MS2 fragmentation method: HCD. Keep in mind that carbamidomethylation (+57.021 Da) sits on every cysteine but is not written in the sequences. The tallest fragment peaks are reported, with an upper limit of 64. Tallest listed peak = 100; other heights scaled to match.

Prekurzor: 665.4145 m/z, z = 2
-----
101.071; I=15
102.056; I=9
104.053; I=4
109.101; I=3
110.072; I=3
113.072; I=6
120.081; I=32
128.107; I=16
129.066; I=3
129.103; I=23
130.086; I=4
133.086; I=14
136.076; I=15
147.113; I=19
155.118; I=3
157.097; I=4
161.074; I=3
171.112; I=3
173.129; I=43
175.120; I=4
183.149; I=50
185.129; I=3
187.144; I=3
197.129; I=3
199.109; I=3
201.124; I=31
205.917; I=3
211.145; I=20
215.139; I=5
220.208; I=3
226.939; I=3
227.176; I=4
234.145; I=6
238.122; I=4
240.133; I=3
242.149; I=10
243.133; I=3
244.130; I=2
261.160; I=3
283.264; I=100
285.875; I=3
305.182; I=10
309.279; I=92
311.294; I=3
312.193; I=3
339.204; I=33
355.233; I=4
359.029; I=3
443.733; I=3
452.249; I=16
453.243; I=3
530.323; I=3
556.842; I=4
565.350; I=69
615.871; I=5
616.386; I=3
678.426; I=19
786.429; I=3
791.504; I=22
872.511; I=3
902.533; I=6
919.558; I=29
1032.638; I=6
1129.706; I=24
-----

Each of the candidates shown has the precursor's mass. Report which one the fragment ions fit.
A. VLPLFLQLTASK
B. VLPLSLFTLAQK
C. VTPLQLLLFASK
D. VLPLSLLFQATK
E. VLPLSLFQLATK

C
Match counts for b and y ions: 4 for A, 2 for B, 12 for C, 2 for D and 2 for E.

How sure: confident
Ions assigned: 101.07 imm(Q); 120.08 imm(F); 129.10 y1-H2O; 130.09 y1-NH3; 147.11 y1; 171.11 internal-TP-CO; 173.13 a2; 183.15 internal-PL-CO; 199.11 internal-TP; 201.12 b2; 211.15 internal-PL; 227.18 internal-LL; 234.15 y2; 242.15 internal-LQ; 261.16 internal-LF; 305.18 y3; 312.19 internal-TPL; 339.20 internal-PLQ; 355.23 internal-LQL; 452.25 y4; 556.84 y10-NH3^2; 565.35 y10^2; 615.87 y11^2; 678.43 y6; 791.50 y7; 902.53 y8-NH3; 919.56 y8; 1032.64 y9; 1129.71 y10